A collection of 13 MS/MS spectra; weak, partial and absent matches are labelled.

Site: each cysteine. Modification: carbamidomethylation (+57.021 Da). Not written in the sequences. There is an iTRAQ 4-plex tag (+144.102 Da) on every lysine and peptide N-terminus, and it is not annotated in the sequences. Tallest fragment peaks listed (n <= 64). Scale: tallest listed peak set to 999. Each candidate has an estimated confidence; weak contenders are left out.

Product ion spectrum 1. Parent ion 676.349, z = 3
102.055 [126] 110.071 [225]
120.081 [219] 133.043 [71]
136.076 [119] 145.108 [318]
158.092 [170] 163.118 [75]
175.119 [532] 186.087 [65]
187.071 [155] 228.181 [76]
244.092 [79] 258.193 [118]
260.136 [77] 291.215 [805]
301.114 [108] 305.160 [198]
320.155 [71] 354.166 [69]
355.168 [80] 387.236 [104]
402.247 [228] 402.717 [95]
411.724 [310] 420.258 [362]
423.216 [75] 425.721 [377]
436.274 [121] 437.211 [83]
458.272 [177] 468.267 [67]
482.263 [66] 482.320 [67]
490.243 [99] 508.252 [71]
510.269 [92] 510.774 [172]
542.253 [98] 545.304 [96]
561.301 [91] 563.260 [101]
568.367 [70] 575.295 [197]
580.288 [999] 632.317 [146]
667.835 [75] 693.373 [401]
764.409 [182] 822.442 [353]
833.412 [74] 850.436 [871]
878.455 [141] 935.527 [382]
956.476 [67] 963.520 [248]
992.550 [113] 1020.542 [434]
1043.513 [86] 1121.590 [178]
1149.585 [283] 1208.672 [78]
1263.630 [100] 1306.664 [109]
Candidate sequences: unassigned

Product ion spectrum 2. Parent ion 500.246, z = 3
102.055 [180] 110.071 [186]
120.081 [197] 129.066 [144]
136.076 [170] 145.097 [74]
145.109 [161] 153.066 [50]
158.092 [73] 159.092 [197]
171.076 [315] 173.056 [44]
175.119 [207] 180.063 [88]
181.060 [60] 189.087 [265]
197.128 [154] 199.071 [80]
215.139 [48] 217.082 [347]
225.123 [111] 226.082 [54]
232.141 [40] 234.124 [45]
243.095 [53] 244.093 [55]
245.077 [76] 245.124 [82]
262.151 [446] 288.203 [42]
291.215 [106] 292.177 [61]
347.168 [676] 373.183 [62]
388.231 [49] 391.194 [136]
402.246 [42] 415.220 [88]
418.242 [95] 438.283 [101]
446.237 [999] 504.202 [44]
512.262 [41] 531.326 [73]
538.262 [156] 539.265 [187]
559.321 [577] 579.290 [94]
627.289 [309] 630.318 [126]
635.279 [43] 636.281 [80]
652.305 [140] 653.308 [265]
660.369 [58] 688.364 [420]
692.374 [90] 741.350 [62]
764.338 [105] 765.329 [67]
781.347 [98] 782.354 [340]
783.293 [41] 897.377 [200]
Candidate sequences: none found

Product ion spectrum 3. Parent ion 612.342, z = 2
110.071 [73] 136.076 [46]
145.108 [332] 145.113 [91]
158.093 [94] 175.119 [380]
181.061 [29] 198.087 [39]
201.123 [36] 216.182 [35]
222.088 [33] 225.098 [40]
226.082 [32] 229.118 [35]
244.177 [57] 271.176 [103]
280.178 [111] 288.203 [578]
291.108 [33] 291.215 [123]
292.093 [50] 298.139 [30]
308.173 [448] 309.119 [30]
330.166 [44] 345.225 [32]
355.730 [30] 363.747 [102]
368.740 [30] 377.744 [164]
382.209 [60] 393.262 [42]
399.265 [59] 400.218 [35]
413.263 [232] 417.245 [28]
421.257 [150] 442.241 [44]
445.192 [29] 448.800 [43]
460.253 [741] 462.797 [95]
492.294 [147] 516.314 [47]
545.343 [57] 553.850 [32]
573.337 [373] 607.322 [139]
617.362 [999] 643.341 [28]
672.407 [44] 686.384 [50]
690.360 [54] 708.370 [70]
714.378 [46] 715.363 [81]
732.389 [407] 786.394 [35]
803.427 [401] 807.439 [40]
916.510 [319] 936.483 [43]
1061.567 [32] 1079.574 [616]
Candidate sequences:
#1 YLGETQPK 60%
Matched peaks: 291.22 y1, 308.17 b1, 421.26 b2, 607.32 b4, 708.37 b5, 690.36 b5-H2O, 280.18 a1, 393.26 a2, 136.08 immonium Y, 145.11 tag ion

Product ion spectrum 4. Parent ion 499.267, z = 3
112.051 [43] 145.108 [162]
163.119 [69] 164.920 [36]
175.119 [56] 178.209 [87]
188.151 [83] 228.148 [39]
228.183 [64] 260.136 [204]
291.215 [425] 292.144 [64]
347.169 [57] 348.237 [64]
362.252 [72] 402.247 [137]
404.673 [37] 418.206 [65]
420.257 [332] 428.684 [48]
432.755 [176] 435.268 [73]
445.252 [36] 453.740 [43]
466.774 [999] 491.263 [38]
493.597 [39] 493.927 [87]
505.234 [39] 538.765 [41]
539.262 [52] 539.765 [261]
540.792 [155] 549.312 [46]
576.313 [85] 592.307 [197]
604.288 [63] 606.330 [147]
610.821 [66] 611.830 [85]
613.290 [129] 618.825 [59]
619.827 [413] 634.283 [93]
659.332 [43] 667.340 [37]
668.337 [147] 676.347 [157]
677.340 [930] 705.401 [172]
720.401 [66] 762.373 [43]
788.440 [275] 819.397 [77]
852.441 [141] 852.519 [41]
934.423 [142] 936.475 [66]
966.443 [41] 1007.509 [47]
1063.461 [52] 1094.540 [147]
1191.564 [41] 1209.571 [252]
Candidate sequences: no peptide assigned

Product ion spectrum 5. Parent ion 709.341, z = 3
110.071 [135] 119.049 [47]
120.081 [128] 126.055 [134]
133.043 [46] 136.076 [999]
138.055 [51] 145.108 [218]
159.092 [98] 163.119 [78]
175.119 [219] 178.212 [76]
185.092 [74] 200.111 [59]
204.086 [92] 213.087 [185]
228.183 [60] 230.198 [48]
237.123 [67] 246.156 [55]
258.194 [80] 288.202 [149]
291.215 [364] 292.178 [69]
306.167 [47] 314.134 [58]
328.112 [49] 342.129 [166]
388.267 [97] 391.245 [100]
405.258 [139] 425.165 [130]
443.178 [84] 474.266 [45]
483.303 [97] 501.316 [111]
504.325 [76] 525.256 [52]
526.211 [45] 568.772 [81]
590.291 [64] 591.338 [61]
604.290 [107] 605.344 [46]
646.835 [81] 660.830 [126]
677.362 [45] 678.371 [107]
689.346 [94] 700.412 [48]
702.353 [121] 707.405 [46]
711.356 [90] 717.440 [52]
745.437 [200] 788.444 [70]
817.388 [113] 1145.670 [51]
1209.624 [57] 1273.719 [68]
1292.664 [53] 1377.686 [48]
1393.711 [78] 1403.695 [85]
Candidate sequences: unidentified

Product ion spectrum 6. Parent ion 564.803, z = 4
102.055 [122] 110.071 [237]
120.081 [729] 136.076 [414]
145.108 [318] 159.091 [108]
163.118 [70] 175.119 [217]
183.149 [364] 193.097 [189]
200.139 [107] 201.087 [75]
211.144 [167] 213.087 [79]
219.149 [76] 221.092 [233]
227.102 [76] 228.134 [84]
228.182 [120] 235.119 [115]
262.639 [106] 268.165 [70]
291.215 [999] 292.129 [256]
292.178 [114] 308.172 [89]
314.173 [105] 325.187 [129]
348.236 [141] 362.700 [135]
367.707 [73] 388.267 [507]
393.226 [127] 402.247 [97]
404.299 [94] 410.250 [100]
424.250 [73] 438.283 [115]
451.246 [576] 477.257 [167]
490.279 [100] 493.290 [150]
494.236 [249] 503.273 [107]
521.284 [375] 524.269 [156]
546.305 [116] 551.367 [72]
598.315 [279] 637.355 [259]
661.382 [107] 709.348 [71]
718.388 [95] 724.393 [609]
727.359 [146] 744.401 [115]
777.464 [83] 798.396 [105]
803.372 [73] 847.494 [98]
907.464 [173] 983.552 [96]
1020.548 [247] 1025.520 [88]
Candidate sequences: no peptide assigned

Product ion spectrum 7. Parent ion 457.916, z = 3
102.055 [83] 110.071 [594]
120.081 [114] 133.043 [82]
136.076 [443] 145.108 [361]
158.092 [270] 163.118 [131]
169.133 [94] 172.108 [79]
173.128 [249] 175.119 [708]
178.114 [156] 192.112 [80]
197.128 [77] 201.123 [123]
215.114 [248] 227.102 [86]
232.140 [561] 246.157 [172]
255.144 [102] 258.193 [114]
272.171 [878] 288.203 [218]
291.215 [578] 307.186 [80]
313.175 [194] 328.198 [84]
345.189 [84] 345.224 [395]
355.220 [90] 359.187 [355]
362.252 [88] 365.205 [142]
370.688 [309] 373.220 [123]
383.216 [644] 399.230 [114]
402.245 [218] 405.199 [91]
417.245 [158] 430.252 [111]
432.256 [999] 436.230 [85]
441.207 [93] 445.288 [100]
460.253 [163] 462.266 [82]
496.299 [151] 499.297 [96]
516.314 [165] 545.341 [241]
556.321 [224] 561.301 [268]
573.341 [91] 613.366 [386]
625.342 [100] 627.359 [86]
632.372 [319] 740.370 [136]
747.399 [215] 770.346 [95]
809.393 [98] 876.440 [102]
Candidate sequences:
#1 THLEDSLSLGR 90%
Molecular formula: C55[13C]3H98N17[15N]O20 | Theoretical neutral mass: 1370.7276 Da | Matched intensity: 55% | Order taken from the database: none
Matched peaks: 175.12 y1, 232.14 y2, 345.22 y3, 432.26 y4, 545.34 y5, 632.37 y6, 747.40 y7, 876.44 y8, 246.16 b1, 383.22 b2, 192.11 b2++, 496.30 b3, 625.34 b4, 313.18 b4++, 740.37 b5, 370.69 b5++, 158.09 y1-NH3, 215.11 y2-NH3, 328.20 y3-NH3, 365.21 b2-H2O, 809.39 b6-H2O, 405.20 b6-H2O++, 355.22 a2, 173.13 internal SL-CO, 201.12 internal SL, 102.06 immonium E, 110.07 immonium H, 145.11 tag ion

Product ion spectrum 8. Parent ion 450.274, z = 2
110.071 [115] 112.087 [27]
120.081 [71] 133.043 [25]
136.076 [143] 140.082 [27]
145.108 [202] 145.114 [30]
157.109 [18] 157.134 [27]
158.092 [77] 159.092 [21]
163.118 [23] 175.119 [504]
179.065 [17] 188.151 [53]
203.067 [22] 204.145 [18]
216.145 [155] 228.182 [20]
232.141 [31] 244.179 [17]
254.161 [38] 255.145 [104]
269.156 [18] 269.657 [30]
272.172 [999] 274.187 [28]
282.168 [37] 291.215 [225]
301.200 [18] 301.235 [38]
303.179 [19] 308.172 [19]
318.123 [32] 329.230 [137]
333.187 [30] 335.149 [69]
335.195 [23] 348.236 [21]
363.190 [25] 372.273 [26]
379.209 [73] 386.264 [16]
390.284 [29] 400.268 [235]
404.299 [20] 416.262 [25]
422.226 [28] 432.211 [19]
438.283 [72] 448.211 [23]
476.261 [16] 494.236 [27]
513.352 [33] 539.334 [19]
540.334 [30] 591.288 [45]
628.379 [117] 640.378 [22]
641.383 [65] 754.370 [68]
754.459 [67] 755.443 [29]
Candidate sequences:
#1 AIALDPR 75%
Matched peaks: 175.12 y1, 272.17 y2, 216.15 b1, 329.23 b2, 400.27 b3, 513.35 b4, 628.38 b5, 157.11 y1-H2O, 158.09 y1-NH3, 254.16 y2-H2O, 255.15 y2-NH3, 188.15 a1, 301.24 a2, 372.27 a3, 112.09 immonium R-NH3, 145.11 tag ion

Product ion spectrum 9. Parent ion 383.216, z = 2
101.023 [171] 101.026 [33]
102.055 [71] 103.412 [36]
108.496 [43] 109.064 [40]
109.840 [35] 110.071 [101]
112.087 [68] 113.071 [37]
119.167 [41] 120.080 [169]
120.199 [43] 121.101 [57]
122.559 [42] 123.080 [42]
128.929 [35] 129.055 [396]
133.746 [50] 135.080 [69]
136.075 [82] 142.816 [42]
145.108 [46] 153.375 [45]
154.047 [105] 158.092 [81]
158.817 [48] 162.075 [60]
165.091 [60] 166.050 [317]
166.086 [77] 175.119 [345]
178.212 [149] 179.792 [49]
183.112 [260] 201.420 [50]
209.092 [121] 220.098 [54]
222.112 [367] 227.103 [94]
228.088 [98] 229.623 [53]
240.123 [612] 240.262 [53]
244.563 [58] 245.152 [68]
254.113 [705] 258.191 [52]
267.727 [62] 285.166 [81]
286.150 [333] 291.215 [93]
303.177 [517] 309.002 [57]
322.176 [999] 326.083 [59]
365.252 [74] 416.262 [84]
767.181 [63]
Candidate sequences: unassigned

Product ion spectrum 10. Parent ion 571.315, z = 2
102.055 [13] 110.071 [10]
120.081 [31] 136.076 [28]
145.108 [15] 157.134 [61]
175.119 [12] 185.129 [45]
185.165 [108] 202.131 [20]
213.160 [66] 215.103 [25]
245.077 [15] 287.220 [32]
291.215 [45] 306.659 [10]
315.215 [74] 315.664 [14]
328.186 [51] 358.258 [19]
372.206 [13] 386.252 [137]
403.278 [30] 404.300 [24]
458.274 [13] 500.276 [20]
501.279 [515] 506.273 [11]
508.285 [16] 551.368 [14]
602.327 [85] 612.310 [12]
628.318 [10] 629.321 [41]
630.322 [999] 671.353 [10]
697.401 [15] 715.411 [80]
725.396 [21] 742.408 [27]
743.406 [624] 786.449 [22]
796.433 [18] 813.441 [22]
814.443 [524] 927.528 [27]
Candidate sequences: unidentified

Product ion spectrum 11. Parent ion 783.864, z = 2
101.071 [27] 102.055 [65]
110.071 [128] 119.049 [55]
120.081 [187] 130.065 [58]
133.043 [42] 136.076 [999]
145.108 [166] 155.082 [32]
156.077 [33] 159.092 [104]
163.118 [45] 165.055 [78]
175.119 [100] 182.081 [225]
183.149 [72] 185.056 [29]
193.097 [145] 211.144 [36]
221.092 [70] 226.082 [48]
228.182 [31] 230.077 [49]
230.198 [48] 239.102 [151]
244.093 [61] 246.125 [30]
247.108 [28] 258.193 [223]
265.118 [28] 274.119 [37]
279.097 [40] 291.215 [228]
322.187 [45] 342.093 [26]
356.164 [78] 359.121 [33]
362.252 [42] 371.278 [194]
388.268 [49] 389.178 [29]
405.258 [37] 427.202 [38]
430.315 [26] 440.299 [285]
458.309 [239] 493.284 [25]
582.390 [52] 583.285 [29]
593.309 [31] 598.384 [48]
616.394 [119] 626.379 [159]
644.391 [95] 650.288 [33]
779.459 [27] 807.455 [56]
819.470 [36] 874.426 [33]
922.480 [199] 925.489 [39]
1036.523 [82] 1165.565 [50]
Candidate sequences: unidentified

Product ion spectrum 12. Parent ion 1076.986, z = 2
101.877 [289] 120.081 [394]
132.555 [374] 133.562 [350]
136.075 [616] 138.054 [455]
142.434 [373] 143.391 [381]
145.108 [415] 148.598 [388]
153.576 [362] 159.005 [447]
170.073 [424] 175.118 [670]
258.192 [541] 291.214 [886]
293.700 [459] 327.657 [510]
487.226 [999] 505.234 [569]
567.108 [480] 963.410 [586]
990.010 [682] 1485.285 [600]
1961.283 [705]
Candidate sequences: unidentified

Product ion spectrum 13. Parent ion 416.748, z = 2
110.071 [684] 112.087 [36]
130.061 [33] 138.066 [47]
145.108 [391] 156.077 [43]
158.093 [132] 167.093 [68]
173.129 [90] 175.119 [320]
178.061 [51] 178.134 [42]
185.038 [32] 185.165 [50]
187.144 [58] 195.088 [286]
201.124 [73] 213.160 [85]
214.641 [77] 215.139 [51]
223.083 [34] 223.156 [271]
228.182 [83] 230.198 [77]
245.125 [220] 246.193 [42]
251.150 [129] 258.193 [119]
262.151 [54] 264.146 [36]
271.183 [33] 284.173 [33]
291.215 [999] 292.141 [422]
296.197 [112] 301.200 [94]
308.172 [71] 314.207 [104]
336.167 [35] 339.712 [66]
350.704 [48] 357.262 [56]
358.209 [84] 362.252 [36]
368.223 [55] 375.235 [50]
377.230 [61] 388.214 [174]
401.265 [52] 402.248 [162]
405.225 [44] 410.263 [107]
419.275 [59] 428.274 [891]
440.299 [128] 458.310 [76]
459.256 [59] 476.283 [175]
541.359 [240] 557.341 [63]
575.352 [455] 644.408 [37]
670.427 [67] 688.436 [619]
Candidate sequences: none found

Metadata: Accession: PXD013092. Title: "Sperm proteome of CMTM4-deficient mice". The sample comes from Mus musculus. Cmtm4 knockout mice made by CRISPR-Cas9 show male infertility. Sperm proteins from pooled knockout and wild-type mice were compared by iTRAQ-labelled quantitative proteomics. Sample conditions: material: sperm; itraq mix: Cmtm4 knockout and wild type. The proteins had been digested by trypsin. Mass spectrometer used: Q Exactive.